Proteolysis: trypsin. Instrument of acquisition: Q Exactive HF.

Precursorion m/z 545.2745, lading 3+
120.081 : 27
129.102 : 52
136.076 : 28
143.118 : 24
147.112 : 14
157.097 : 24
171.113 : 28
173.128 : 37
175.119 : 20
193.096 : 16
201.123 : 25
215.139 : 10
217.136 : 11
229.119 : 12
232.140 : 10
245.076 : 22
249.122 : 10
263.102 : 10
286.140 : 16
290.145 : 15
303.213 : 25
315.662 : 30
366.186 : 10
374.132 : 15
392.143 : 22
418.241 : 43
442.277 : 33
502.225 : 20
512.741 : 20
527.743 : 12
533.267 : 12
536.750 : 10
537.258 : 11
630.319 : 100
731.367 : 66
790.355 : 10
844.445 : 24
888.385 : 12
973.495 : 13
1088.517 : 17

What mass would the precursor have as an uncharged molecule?
Neutral mass = 3 × (m/z − 1.00728) = 1632.802 Da.

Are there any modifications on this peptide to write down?
The answer is no.

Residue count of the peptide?
A total of 14 residues.

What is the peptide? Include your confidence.
LGVEFDEITPDDRK (secure, 99%)

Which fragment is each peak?
147.11 → y1
303.21 → y2
418.24 → y3
533.27 → y4
630.32 → y5
315.66 → y5++
731.37 → y6
366.19 → y6++
844.45 → y7
973.50 → y8
1088.52 → y9
171.11 → b2
790.36 → b7
129.10 → y1-H2O
143.12 → a2
157.10 → int. GV
201.12 → int. VE-CO
215.14 → int. IT
229.12 → int. VE
245.08 → int. DE
263.10 → int. FD
286.14 → int. GVE
374.13 → int. EFD-H2O
392.14 → int. EFD
120.08 → immonium F

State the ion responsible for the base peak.
The peak at m/z 630.319 is y5: the last 5 residues (PDDRK), charge 1+.

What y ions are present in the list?
y1, y2, y3, y4, y5, y6, y7, y8 and y9.